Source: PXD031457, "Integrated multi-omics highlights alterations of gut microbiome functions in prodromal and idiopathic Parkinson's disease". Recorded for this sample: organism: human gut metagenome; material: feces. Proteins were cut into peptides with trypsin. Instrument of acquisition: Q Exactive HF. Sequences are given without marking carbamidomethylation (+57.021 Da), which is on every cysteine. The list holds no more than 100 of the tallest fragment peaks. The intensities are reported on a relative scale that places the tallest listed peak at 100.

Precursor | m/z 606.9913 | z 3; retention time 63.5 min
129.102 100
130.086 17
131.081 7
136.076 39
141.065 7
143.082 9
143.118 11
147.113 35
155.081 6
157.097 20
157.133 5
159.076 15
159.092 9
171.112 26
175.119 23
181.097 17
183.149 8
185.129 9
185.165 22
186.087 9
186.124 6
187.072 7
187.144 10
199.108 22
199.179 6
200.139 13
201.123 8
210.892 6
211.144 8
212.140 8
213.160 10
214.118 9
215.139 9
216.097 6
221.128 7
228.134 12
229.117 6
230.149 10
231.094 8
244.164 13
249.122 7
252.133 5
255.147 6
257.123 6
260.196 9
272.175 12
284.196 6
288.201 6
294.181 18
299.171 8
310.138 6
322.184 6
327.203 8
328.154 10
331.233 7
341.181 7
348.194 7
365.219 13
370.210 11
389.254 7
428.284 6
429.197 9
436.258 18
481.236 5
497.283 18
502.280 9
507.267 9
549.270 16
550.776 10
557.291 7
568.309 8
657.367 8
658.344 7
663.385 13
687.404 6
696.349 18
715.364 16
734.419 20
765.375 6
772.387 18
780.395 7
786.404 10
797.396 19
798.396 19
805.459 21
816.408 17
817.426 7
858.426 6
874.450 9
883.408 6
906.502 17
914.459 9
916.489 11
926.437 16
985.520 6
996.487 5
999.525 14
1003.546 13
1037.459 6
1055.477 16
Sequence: GTTKPTETPTAANIAAFK (prob. 0.99)
Modifications: none | Calculated monoisotopic mass: 1817.9523 Da | Precursor mass error: -0.1 ppm | Explained intensity: 37% | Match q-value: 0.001 | Order not fixed by the main ion series: G1-T2, T3-E7, N13-I14
Identified fragments: y1-H2O at 129.102 | y1 at 147.113 | y8 at 805.459 | y7 at 734.419 | b8-H2O at 798.396 | y4 at 436.258 | y2 at 294.181 | y9 at 906.502 | y1-NH3 at 130.086 | b8 at 816.408 | b7 at 715.364 | b2 at 159.076 | y6 at 663.385 | y3 at 365.219 | y10 at 1003.546 | b4-H2O at 370.210 | y10^2 at 502.280 | int(PTET) at 429.197 | int(ANI) at 299.171 | int(TKP) at 327.203 | b6-H2O at 568.309 | a2 at 131.081 | y3-NH3 at 348.194 | int(PTAA) at 341.181 | b2-H2O at 141.065 | int(AAN) at 257.123 | b10-H2O at 996.487